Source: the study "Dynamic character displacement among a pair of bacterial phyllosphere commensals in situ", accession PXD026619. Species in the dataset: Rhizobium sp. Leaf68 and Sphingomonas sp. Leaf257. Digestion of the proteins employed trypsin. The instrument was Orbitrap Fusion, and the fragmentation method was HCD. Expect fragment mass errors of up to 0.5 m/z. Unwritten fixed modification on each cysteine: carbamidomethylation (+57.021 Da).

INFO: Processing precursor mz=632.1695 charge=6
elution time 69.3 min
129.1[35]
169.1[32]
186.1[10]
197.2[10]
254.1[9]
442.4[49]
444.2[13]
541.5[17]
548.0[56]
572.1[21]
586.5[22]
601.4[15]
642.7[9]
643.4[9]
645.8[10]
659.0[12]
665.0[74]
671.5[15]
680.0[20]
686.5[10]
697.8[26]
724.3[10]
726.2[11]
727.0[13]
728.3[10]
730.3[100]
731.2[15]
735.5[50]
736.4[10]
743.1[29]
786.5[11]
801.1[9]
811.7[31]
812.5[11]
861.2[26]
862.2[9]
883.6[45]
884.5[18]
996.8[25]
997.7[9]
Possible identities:
1. KTDVKPGNAMELGQMPVGTIVHNVEMKPGKGGQIAR [0.90]
Molecular formula: C162H275N49O49S3; Theoretical neutral mass: 3786.9695 Da; Precursor error: +1.0 ppm; Share of listed intensity explained: 62%; Backbone bonds with an ion: 15 of 35; Neutral mass: 3786.973 Da; Order taken from the database: K1-V4, K5-E11, T19-I20, N23-K27, G29-K30, G31-R36
Identified fragments: 442.4 -> y9²⁺, 444.2 -> b4, 586.5 -> b11²⁺, 601.4 -> y6, 642.7 -> b12²⁺, 645.8 -> y18³⁺, 665.0 -> y19³⁺, 671.5 -> b13²⁺, 697.8 -> y20³⁺, 730.3 -> y21³⁺, 735.5 -> b14²⁺, 743.1 -> y14²⁺, 786.5 -> y8, 811.7 -> y15²⁺, 861.2 -> y16²⁺, 883.6 -> y9, 884.5 -> y9 13C, 996.8 -> y19²⁺